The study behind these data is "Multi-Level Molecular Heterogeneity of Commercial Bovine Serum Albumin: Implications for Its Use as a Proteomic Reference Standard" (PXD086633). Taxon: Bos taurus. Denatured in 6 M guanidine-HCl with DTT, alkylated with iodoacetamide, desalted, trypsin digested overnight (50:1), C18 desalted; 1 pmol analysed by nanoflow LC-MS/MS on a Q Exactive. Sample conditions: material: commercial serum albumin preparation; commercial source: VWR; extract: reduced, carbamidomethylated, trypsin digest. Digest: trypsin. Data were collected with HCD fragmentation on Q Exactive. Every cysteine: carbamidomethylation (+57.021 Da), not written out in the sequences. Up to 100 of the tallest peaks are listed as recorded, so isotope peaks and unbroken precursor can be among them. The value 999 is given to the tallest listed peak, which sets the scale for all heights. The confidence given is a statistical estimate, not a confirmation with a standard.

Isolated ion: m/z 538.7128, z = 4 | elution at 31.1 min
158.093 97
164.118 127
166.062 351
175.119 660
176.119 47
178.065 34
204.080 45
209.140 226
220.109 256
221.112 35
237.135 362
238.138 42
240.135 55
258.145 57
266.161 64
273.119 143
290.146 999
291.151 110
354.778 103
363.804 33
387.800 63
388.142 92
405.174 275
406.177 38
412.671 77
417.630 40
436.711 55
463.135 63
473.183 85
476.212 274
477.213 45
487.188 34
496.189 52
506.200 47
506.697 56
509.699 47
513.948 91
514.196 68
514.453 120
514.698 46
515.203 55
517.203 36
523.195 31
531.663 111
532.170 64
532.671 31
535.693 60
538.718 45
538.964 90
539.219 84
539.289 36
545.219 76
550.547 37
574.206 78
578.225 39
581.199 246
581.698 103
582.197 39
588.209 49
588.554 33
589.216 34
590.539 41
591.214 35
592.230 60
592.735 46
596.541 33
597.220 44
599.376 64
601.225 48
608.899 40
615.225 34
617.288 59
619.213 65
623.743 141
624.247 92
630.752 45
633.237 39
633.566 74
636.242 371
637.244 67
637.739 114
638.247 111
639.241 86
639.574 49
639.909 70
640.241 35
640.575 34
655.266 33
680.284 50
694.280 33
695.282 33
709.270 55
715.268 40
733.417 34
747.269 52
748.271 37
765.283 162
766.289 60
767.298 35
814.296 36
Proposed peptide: VHKECCHGDLLECADDR, carrying a calcium ion in place of two protons (+37.947 Da) at an undetermined site
Certainty: 0.90
Species: Bos taurus
Peak annotations: 290.15 (y2), 175.12 (y1), 636.24 (y5), 237.14 (b2), 405.17 (y3), 476.21 (y4), 581.20 (b9++), 209.14 (a2), 765.28 (y6), 273.12 (y2-NH3), 637.74 (b10++), 638.25 (b10++ iso1), 291.15 (y2 iso1), 581.70 (b9++ iso1), 158.09 (y1-NH3), 388.14 (y3-NH3), 513.95 (y16++++), 538.96 (precursor++++ iso1), 639.24 (y15+++), 539.22 (precursor++++ iso2), 639.91 (y15+++ iso2), 514.20 (y16++++ iso1), 637.24 (y5 iso1), 619.21 (y5-NH3), 266.16 (internal HK), 387.80 (b9+++), 592.23 (y10-H2O++), 766.29 (y6 iso1), 258.15 (internal KE), 240.14 (internal KE-H2O), 747.27 (y6-H2O), 639.57 (y15+++ iso1), 601.23 (y10++), 506.20 (b12+++), 592.74 (y10-H2O++ iso1), 538.72 (precursor++++), 477.21 (y4 iso1), 238.14 (b2 iso1), 582.20 (b9++ iso2), 406.18 (y3 iso1), 748.27 (y6-H2O iso1), 640.24 (y15+++ iso3), 767.30 (y6 iso2), 694.28 (b11++), 596.54 (y14+++)